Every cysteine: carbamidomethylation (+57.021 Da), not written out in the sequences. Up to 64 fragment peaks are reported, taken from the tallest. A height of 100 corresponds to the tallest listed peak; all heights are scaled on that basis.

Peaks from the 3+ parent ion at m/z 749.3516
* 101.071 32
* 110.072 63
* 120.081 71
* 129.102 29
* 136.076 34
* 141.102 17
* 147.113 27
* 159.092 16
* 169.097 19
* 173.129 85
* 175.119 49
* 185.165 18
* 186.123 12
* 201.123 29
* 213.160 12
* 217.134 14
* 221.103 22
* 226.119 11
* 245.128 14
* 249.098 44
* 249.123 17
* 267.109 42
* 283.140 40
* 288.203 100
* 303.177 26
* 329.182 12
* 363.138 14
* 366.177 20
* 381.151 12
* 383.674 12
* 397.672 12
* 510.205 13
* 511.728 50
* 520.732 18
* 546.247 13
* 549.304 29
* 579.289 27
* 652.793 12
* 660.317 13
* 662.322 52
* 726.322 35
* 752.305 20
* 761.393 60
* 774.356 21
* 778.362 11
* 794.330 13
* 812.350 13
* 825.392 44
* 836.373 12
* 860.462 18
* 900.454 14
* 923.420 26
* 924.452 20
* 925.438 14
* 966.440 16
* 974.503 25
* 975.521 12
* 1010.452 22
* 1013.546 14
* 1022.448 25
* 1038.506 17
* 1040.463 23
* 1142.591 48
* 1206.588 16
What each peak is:
175.119  y1+ +R
303.177  y2+ +Q
579.289  y4+ +FE
726.322  y5+ +M(+15.99)
825.392  y6+ +V
924.452  y7+ +V
1038.506  y8+ +N
1206.588  y10+ +PA
267.109  b2+ +EH
381.151  b3+ +N
812.350  b6+ +FFH
925.438  b7+ +L
1040.463  b8+ +D
520.732  b8++
662.322  y5-CH4SO+
761.393  y6-CH4SO+
860.462  y7-CH4SO+
974.503  y8-CH4SO+
1142.591  y10-CH4SO+
249.098  b2-H2O+
363.138  b3-H2O+
510.205  b4-H2O+
794.330  b6-H2O+
397.672  b6-H2O++
1022.448  b8-H2O+
511.728  b8-H2O++
652.793  b11-H2O++
283.140  int PAN
366.177  int HLD
546.247  int HNFF
101.071  immonium Q
110.072  immonium H
120.081  immonium F
Proposed peptides:
1. EHNFFHLDPANVVM(+15.99)FEQR, confident
Formula: C101H144N28O29S
Intensity explained: 58%
Bond coverage: 12 of 17
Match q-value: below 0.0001
Protein: UDP-N-acetylhexosamine pyrophosphorylase-like protein 1 (UAP1L1, Q3KQV9)
Taxon: Homo sapiens
Stretches of unproven order: E1-H2, F4-H6, P9-A10, F15-E16

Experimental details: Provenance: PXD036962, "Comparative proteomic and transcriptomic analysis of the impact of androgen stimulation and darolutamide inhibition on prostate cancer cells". Source species: Homo sapiens. Sample conditions: strain: VCaP; material: prostate cancer cell line. Digested with trypsin. Acquired on Q Exactive Plus with HCD.